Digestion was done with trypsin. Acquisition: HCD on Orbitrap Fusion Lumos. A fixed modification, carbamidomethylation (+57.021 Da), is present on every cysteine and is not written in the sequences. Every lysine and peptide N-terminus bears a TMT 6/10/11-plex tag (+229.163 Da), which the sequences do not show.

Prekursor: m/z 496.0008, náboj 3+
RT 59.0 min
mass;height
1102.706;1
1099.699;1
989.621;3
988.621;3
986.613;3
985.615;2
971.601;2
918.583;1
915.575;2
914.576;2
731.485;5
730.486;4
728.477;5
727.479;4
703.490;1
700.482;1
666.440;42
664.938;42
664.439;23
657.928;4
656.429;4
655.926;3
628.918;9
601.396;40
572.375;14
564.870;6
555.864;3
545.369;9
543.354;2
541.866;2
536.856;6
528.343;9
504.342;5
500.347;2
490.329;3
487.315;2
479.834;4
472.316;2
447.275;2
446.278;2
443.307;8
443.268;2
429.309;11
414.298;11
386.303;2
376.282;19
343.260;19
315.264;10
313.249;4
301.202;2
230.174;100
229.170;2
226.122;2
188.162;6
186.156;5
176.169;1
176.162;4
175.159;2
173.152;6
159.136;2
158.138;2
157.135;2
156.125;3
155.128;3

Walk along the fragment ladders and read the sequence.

The precursor appears at m/z 496.0008 with charge 3+; its neutral mass is 1484.981 Da.

y-ion ladder, read starting at the C-terminus, from H2O plus a proton (19.018):
y1 376.282: +357.264 = K(+229.16)
y2 504.342: +128.060 = Q
y3 601.396: +97.054 = P
The last y ion falls 884.59 short of MH+, which corresponds to an open gap

b ions in order from the N-terminus, measured from a proton (1.007):
b1 343.260: +342.253 = L/I with the terminal +229.16
b2 414.298: +71.038 = A
b3 528.343: +114.045 = N

Across the two ladders, b 528.343 to the complement of y 601.396: 357.26 = K(+229.16)

The spectrum is assigned to LANKPQK, calculated mass 1484.965 Da. The mass differences alone cannot distinguish L from I.

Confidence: firm
Interpreted peaks: 376.282 = y1, 504.342 = y2, 601.396 = y3, 301.202 = y3 2+, 479.834 = y4 2+, 536.856 = y5 2+, 572.375 = y6 2+, 343.260 = b1, 414.298 = b2, 528.343 = b3, 443.307 = b4 2+, 555.864 = b6 2+, 487.315 = y2-NH3, 315.264 = a1, 386.303 = a2, 500.347 = a3, 490.329 = parent-NH3 3+, 543.354 = ANK internal, 230.174 = intact tag